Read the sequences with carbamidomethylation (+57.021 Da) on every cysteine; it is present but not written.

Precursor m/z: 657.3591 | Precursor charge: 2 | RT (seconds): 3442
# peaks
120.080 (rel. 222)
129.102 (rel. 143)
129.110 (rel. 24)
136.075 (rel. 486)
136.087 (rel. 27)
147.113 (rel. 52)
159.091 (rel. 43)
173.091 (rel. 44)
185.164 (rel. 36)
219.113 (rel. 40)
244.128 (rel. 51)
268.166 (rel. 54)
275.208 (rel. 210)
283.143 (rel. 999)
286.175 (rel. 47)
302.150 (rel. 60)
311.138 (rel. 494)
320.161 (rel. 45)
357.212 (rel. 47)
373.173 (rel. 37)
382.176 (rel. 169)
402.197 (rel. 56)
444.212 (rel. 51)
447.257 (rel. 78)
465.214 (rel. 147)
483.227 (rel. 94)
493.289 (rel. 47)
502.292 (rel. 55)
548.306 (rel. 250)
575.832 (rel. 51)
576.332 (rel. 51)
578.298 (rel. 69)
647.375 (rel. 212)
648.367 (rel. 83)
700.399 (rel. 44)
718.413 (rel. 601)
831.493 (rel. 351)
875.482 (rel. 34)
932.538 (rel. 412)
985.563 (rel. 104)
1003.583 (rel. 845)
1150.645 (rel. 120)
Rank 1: YFATIAVTGDKK, probability 99%
PTMs: none; Chemical formula: C61H96N14O18; Explained intensity: 96%; Bond coverage: 10 of 11; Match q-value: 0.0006; Cleavage: one end was not made by the enzyme; Order not fixed by the main ion series: G9-D10
Assigned peaks: 120.08 -> imm. F, 129.10 -> y1-H2O, 136.08 -> imm. Y, 147.11 -> y1, 173.09 -> int. AT, 219.11 -> int. FA, 244.13 -> int. DK, 268.17 -> int. ATI-H2O, 275.21 -> y2, 283.14 -> a2, 286.18 -> int. ATI, 302.15 -> int. FAT-H2O, 311.14 -> b2, 320.16 -> int. FAT, 357.21 -> int. ATIA, 373.17 -> int. VTGD, 382.18 -> b3, 402.20 -> int. TGDK, 447.26 -> y4, 465.21 -> b4-H2O, 483.23 -> b4, 493.29 -> y10-H2O(2+), 502.29 -> y10(2+), 548.31 -> y5, 575.83 -> y11(2+), 576.33 -> y11(2+) 13C, 578.30 -> b5-H2O, 647.38 -> y6, 700.40 -> y7-H2O, 718.41 -> y7, 831.49 -> y8, 932.54 -> y9, 985.56 -> y10-H2O, 1003.58 -> y10, 1150.65 -> y11

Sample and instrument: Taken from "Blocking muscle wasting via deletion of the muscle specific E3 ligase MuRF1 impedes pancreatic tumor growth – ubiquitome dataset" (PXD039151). organism=Mus musculus. Recorded for this sample: material: tibialis anterior muscle (pooled); extract: diGly (K-ε-GG) ubiquitin remnant peptide enrichment. The digesting enzyme was trypsin. Acquisition details: instrument Orbitrap Fusion Lumos, fragmentation HCD.